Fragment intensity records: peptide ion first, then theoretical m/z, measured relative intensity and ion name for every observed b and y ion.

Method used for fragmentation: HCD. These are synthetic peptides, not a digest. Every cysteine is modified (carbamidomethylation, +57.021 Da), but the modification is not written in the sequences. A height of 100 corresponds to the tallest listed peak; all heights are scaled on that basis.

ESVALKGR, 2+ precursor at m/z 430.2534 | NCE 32
175.119/62 y1
217.082/18 b2
232.140/27 y2
237.163/5 y4 2+
272.682/24 y5 2+
316.150/5 b3
322.216/20 y6 2+
360.235/54 y3
365.732/16 y7 2+
387.187/3 b4
473.319/53 y4
500.271/7 b5
544.357/100 y5
643.425/26 y6
685.388/3 b7
730.457/6 y7

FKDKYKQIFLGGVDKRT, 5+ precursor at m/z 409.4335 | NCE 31
120.066/7 y1
202.634/2 y3 2+
260.148/6 y4 2+
260.150/6 b4 2+
276.167/12 y2
276.171/12 b2
309.682/8 y5 2+
338.193/22 y6 2+
366.704/100 y7 2+
400.225/2 b9 3+
404.262/37 y3
405.729/6 b6 2+
423.246/60 y8 2+
469.758/12 b7 2+
496.780/11 y9 2+
508.956/1 y13 3+
508.957/1 b13 3+
519.289/41 y4
519.293/41 b4
526.300/15 b8 2+
553.322/2 y10 2+
599.835/8 b9 2+
618.357/5 y5
675.378/8 y6
682.356/2 b5
732.400/34 y7
810.451/3 b6
845.484/4 y8
938.509/2 b7

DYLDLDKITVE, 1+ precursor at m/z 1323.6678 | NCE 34
148.060/1 y1
247.129/2 y2
279.098/74 b2
348.177/2 y3
392.182/44 b3
461.261/1 y4
507.209/100 b4
589.356/17 y5
620.293/36 b5
704.383/7 y6
735.320/26 b6
817.467/3 y7
863.415/12 b7
932.494/1 y8
976.499/59 b8
1077.546/13 b9
1176.615/5 b10
1208.641/1 y10

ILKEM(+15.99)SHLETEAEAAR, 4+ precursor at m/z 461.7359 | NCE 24
159.100/6 y3 2+
175.119/16 y1
223.622/3 y4 2+
227.175/10 b2
246.156/29 y2
259.140/14 y5 2+
317.193/100 y3
366.527/4 b9 3+
400.209/6 b10 3+
428.223/27 b7 2+
443.224/14 b11 3+
446.236/84 y4
484.765/5 b8 2+
517.273/44 y5
539.923/5 y14 3+
549.287/23 b9 2+
557.275/3 b15 3+
577.617/5 y15 3+
599.810/55 b10 2+
646.315/4 y6
664.332/97 b11 2+
699.850/58 b12 2+
764.372/15 b13 2+
855.439/3 b7
968.523/2 b8

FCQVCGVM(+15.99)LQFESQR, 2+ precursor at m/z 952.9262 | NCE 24
175.119/14 y1
303.178/11 y2
308.106/44 b2
390.210/42 y3
436.165/82 b3
519.252/35 y4
535.233/67 b4
666.321/56 y5
685.813/11 y11 2+
695.264/23 b5
735.347/4 y12 2+
752.285/9 b6
794.379/43 y6
799.377/30 y13 2+
851.354/35 b7
879.392/15 y14 2+
907.463/41 y7
998.389/18 b8
1054.499/77 y8
1111.473/15 b9
1153.567/15 y9
1210.589/69 y10
1239.532/17 b10
1370.619/100 y11
1386.600/7 b11
1469.688/27 y12
1515.643/6 b12
1597.746/7 y13

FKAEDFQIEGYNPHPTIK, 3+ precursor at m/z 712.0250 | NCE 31
147.113/40 y1
260.197/13 y2
276.171/34 b2
346.708/31 y6 2+
347.208/19 b3
361.245/13 y3
433.706/33 b7 2+
458.297/99 y4
476.250/15 b4
485.261/9 y8 2+
513.772/12 y9 2+
578.293/11 y10 2+
591.277/28 b5
595.356/22 y5
634.835/9 y11 2+
692.409/100 y6
738.346/18 b6
772.399/8 y13 2+
806.452/31 y7
929.952/22 y16 2+
979.488/29 b8
1026.537/83 y9
1108.531/9 b9
1155.579/61 y10
1165.552/17 b10
1268.663/23 y11

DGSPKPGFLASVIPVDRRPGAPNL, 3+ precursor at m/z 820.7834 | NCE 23
260.088/4 b3
440.759/39 y8 2+
485.235/3 b5
702.410/4 y13 2+
745.926/2 y14 2+
781.444/3 y15 2+
837.986/2 y16 2+
880.511/3 y8
911.520/3 y17 2+
940.031/4 y18 2+
947.021/3 b18 2+
988.557/100 y19 2+
1052.605/8 y20 2+
1057.531/2 b11
1101.131/8 y21 2+
1580.832/8 b16

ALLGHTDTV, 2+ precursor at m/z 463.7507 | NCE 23
110.071/1 imm H
118.086/18 y1
185.128/48 b2
219.134/8 y2
298.213/4 b3
334.161/1 y3
354.687/1 b7 2+
355.234/1 b4
371.690/10 y7 2+
405.211/6 b8 2+
428.232/9 y8 2+
435.209/1 y4
492.293/2 b5
572.267/4 y5
593.341/1 b6
629.289/27 y6
708.367/11 b7
742.373/100 y7
809.415/27 b8
855.457/4 y8

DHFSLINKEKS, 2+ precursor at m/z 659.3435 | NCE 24
106.050/5 y1
234.145/53 y2
253.093/55 b2
363.187/16 y3
400.162/30 b3
487.194/8 b4
491.282/5 y4
542.775/9 b9 2+
600.278/8 b5
601.830/69 y10 2+
605.325/10 y5
606.822/100 b10 2+
713.362/6 b6
718.409/9 y6
827.405/5 b7
831.493/6 y7
918.525/22 y8
955.500/5 b8
1065.594/32 y9
1084.542/13 b9

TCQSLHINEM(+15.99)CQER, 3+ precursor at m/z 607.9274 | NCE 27
175.119/4 y1
262.086/46 b2
304.162/3 y2
364.163/9 b6 2+
370.147/3 y5 2+
390.144/4 b3
420.705/1 b7 2+
432.220/3 y3
477.176/1 b4
477.727/3 b8 2+
491.689/1 y7 2+
542.248/4 b9 2+
548.232/5 y8 2+
592.251/10 y4
615.766/1 b10 2+
616.761/21 y9 2+
673.303/10 y10 2+
716.819/46 y11 2+
727.319/7 b6
739.286/7 y5
780.848/100 y12 2+
840.403/1 b7
860.864/27 y13 2+
868.329/6 y6
954.446/1 b8
982.372/19 y7
1083.489/1 b9
1095.456/6 y8
1232.515/1 y9

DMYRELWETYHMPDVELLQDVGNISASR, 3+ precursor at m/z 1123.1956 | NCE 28
175.119/13 y1
262.151/4 y2
333.188/5 y3
420.220/17 y4
533.304/6 y5
566.239/3 b4
612.771/6 b9 2+
647.347/6 y6
704.369/35 y7
762.832/100 b11 2+
803.437/38 y8
808.366/11 b6
828.353/45 b12 2+
856.944/5 y16 2+
918.464/33 y9
934.393/18 b14 2+
983.927/9 b15 2+
990.994/8 y18 2+
994.445/8 b7
1046.522/51 y10
1048.448/27 b16 2+
1072.526/3 y19 2+
1104.990/13 b17 2+
1159.607/34 y11
1224.535/15 b9
1225.561/19 b19 2+
1272.691/18 y12
1280.610/4 y22 2+
1283.075/9 b20 2+
1387.599/44 b10
1401.733/13 y13
1500.802/8 y14
1524.658/15 b11
1655.698/15 b12
1712.881/60 y16
1843.922/5 y17